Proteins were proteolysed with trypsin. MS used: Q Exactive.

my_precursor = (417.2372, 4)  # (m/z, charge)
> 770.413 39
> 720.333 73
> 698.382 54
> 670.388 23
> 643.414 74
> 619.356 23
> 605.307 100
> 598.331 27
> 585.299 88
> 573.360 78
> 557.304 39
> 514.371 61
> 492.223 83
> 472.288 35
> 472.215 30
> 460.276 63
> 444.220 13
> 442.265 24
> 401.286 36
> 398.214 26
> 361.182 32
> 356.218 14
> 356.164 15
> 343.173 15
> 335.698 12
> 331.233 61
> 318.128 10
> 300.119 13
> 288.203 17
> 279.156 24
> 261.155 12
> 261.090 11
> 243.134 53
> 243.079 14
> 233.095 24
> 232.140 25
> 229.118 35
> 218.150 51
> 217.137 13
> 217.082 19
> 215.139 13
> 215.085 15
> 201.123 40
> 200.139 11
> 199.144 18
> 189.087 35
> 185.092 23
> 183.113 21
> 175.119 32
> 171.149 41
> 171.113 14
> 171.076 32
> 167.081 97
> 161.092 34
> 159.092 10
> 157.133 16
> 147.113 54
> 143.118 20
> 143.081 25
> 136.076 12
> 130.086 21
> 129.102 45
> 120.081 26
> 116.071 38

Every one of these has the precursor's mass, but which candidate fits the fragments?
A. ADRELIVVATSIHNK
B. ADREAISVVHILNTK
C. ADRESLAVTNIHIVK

The peptide is ADRELIVVATSIHNK (A). Matching the b and y ions to the spectrum gives 9 for A, 3 for B and 3 for C.

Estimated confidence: 99%
Peak labels: 585.299 -> b5 | 147.113 -> y1 | 698.382 -> b6 | 129.102 -> y1-H2O | 557.304 -> a5 | 770.413 -> y7 | 472.215 -> b4 | 598.331 -> y5 | 398.214 -> y3 | 670.388 -> a6 | 130.086 -> y1-NH3 | 343.173 -> b3 | 444.220 -> a4 | 261.155 -> y2